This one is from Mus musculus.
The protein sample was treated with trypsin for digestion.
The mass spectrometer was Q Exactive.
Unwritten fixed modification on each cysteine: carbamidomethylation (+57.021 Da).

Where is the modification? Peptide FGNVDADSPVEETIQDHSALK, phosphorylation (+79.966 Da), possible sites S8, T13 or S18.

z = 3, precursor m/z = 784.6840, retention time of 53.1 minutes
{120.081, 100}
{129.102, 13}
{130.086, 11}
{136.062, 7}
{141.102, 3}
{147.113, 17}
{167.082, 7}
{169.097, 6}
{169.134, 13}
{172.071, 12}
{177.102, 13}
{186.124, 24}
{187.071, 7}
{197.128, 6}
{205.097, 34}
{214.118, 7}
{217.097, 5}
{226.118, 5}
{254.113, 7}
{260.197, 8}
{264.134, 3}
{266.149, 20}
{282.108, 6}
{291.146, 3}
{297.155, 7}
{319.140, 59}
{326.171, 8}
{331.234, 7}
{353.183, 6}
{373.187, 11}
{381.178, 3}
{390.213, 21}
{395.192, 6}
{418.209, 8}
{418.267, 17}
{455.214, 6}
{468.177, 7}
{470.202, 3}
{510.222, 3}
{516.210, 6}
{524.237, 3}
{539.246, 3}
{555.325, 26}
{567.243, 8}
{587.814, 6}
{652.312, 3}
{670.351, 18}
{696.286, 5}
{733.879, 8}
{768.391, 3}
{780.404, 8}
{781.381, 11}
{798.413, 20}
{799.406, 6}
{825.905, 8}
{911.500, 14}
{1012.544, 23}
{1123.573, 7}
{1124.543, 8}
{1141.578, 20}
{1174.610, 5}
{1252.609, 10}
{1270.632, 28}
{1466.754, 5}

The location is S8: FGNVDADS[Phospho]PVEETIQDHSALK. y9 at 1012.544, y10 at 1141.578 and y11 at 1270.632: consistent with S8, not with T13. A fit to y5 at 555.325, y9 at 1012.544 and y11 at 1270.632 is obtained with S8 and not with S18.

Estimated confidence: 99%
Fragment ions:
* 120.081 = imm(F)
* 129.102 = y1-H2O
* 130.086 = y1-NH3
* 147.113 = y1
* 169.134 = internal PV-CO
* 172.071 = internal GN
* 177.102 = a2
* 186.124 = internal NV-CO
* 187.071 = internal DA
* 197.128 = internal PV
* 205.097 = b2
* 214.118 = internal NV
* 260.197 = y2
* 291.146 = a3
* 319.140 = b3
* 326.171 = internal PVE
* 331.234 = y3
* 390.213 = a4
* 418.209 = b4
* 418.267 = y4
* 455.214 = internal PVEE
* 516.210 = b5-NH3
* 555.325 = y5
* 670.351 = y6
* 733.879 = y13^2+
* 768.391 = y14-H3PO4^2+
* 780.404 = y7-H2O
* 781.381 = y7-NH3
* 798.413 = y7
* 825.905 = y15-H3PO4^2+
* 911.500 = y8
* 1012.544 = y9
* 1123.573 = y10-H2O
* 1141.578 = y10
* 1252.609 = y11-H2O
* 1270.632 = y11
* 1466.754 = y13